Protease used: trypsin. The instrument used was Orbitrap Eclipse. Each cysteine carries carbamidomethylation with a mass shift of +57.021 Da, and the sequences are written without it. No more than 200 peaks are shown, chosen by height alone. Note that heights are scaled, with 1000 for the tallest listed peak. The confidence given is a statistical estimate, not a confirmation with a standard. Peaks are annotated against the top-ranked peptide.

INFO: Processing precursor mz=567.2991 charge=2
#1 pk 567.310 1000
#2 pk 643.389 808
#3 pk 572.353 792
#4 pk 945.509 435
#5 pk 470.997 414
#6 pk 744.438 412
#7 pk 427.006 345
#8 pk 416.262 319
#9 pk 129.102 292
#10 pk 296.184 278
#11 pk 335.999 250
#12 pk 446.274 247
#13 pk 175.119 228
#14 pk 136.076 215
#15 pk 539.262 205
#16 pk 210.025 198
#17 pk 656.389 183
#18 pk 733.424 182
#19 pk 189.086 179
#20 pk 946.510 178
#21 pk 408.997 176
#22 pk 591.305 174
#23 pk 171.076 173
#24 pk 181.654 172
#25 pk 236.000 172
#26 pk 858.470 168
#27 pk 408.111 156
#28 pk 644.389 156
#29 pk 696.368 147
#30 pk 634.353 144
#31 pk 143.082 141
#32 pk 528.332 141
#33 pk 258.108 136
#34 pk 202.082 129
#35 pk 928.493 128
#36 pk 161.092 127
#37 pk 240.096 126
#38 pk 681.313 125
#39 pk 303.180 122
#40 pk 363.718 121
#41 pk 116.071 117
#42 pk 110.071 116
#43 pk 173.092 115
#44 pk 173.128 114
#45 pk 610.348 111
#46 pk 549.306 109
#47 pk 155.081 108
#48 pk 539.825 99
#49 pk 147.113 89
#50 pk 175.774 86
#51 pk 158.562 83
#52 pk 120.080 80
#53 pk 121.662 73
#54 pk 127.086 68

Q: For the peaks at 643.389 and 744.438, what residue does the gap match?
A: gap=101.049; residue=threonine (T); residue mass=101.048

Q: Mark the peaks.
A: int. TA-H2O = 155.081 | a2 = 161.092 | b2-H2O = 171.076 | int. TA = 173.092 | y1 = 175.119 | b2 = 189.086 | int. SN = 202.082 | b3-H2O = 258.108 | y3 = 303.180 | y8-H2O++ = 363.718 | y4 = 416.262 | y6 = 572.353 | y7 = 643.389 | y7 isotope = 644.389 | y8 = 744.438 | y9 = 858.470 | y10-NH3 = 928.493 | y10 = 945.509 | y10 isotope = 946.510

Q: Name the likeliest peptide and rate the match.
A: STSNTAGVLAGR
Match confidence: very high

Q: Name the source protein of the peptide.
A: Conserved protein (Rv2135c, O06240), residues 11 to 22.

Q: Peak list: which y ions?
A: y1, y3, y4, y6, y7, y8, y9 and y10.

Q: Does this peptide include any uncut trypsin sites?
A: It has none.

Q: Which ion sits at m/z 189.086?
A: Ion: b2. m/z: 189.086. Corresponds to the first 2 residues (ST), charge 1+.